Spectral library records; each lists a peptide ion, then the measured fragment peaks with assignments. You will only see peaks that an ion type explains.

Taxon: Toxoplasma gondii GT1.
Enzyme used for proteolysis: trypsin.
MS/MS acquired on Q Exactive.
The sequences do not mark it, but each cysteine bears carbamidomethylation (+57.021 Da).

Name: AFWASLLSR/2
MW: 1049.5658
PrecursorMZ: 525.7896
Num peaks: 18
86.097 100 imm L/I
120.081 65 imm F
159.091 67 imm W
175.119 15 y1
191.117 40 a2
201.122 5 int. SL
219.113 10 b2
230.129 5 int. WA-CO
258.124 5 int. WA
262.148 5 y2
375.235 10 y3
405.193 5 b3
408.224 9 y7-NH3²⁺
488.318 9 y4
575.349 44 y5
628.378 5 y6-H2O
646.386 61 y6
832.466 38 y7
Confidence in the match: 0.99

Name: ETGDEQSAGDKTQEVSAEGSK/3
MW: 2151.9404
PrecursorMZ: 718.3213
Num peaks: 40
159.076 12 int. TG
203.102 16 a2
213.086 36 b2-H2O
231.097 17 b2
234.144 10 y2
245.076 11 int. DE
258.109 17 int. EQ
274.102 12 int. TGD
291.166 33 y3
302.096 16 int. GDE
385.134 50 b4-H2O
402.200 11 y4-H2O
420.208 17 y4
491.246 21 y5
514.176 30 b5-H2O
560.266 14 y6-H2O
578.277 80 y6
582.299 16 y11²⁺
659.311 22 y13-H2O²⁺
668.322 45 y13²⁺
677.344 36 y7
695.323 12 y14-NH3²⁺
703.843 41 y14²⁺
738.352 13 y15-H2O²⁺
738.854 15 y15-NH3²⁺
747.359 100 y15²⁺
802.384 17 y16-H2O²⁺
802.875 43 y16-NH3²⁺
806.383 53 y8
811.391 16 y16²⁺
811.886 27 y16²⁺ 13C
866.911 12 y17-H2O²⁺
867.386 15 b17²⁺
875.899 29 y17²⁺
916.425 13 y9-H2O
917.417 16 y9-NH3
934.444 35 y9
961.941 40 y19²⁺
1018.475 11 y10-NH3
1035.497 47 y10
Confidence in the match: 0.99

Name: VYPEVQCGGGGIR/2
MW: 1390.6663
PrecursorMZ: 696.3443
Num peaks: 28
101.071 4 imm Q
102.055 3 imm E
136.076 35 imm Y
175.119 11 y1
199.108 21 int. PE-CO
227.103 54 int. PE
228.134 3 int. VQ
235.144 36 a2
263.139 8 b2
326.171 19 int. PEV
402.247 2 y4
452.229 2 y9²⁺
454.231 9 int. PEVQ
459.271 3 y5
516.290 20 y6
556.271 7 y11-H2O²⁺
556.764 5 y11-NH3²⁺
565.275 100 y11²⁺
614.264 2 int. PEVQC
646.807 9 y12²⁺
676.319 39 y7
787.350 7 y8-NH3
804.378 51 y8
886.416 2 y9-NH3
903.447 52 y9
1014.473 3 y10-H2O
1032.495 20 y10
1129.543 57 y11
Confidence in the match: 0.99

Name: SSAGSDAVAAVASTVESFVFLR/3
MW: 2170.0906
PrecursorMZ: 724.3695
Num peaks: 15
175.119 23 y1
201.122 15 int. TV
228.100 19 b3-H2O
242.152 16 int. AVA
435.274 40 y3
534.341 21 y4
681.408 19 y5
746.329 32 b9
768.439 36 y6
817.380 30 b10
897.481 100 y7
916.435 18 b11
996.541 32 y8
1097.591 24 y9
1255.674 34 y11
Confidence in the match: 0.99

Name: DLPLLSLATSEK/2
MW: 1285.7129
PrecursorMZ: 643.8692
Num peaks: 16
102.055 12 imm E
129.102 22 y1-H2O
130.086 15 y1-NH3
147.113 24 y1
201.123 99 a2
229.118 18 b2
326.169 16 b3
363.187 12 y3
464.234 15 y4
529.807 43 y10²⁺
535.278 27 y5
648.363 26 y6
735.388 74 y7
848.469 100 y8
961.552 23 y9
1058.619 34 y10
Confidence in the match: 0.90

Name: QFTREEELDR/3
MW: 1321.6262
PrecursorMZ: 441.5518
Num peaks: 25
101.071 9 a1
102.055 33 imm E
112.087 8 imm R-NH3
120.081 49 imm F
158.092 10 y1-NH3
175.119 64 y1
273.119 6 y2-NH3
290.147 17 y2
403.230 30 y3
435.546 100 prec-H2O³⁺
451.703 6 b7-H2O²⁺
464.731 10 y7-H2O²⁺
465.225 6 y7-NH3²⁺
473.733 12 y7²⁺
514.262 7 y4-H2O
515.251 12 y4-NH3
516.254 15 b4-NH3
524.258 36 y8²⁺
532.272 24 y4
565.762 13 b9-H2O²⁺
597.790 18 y9²⁺
645.298 15 b5-NH3
774.348 11 b6-NH3
790.360 7 y6
903.381 6 b7-NH3
Confidence in the match: 0.99